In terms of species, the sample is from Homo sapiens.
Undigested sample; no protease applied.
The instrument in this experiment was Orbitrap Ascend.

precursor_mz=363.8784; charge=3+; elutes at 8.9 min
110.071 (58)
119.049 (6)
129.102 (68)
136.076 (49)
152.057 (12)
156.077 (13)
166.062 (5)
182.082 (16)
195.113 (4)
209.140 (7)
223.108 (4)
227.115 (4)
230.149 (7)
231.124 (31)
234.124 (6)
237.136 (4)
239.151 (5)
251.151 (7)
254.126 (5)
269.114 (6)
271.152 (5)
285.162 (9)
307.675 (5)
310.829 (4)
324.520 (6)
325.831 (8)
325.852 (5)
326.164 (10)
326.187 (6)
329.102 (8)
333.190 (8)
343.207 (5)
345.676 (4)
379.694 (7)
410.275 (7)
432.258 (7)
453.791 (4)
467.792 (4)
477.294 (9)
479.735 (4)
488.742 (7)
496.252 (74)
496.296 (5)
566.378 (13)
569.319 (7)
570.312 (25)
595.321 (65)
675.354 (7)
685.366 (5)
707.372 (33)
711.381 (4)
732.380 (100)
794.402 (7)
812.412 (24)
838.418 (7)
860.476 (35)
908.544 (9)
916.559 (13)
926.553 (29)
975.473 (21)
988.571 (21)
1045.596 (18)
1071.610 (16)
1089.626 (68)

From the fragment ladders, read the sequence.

The precursor has m/z 363.8784 and charge 3+, which gives a neutral mass of 1088.613 Da.

Start at 19.018 (water plus a proton) and follow the y series from the C-terminus:
y1 182.082: +163.064 = Y
y? 496.252: +314.170 = tentatively K + W, order unknown
y? 595.321: +99.069 = V
y? 732.380: +137.059 = H
y? 860.476: +128.096 = K
y? 988.571: +128.095 = K
Between the last y ion and the whole peptide (MH+): 101.05 = T

b ions read from the N-terminal end; the starting point is a proton (1.007):
b2 230.149: +229.142 = tentatively K + T, order unknown
b? 908.544: +678.395 = residues left unassigned
Last b ion to MH+ minus water: 163.07 = Y

Putting the steps together: TKKHV{314.170}Y. This is not a full sequence.

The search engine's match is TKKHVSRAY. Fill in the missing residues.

Gap 314.170 -> SRA (314.170)
The whole peptide comes to 1088.609 Da, against 1088.613 measured.

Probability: 0.99
Peak labels:
m/z 110.071: immonium H
m/z 136.076: immonium Y
m/z 182.082: y1
m/z 209.140: HV-CO internal
m/z 230.149: b2
m/z 237.136: HV internal
m/z 239.151: b4-H2O^2
m/z 343.207: VSR internal
m/z 477.294: b4-H2O
m/z 496.252: y4
m/z 595.321: y5
m/z 732.380: y6
m/z 860.476: y7
m/z 908.544: b8
m/z 988.571: y8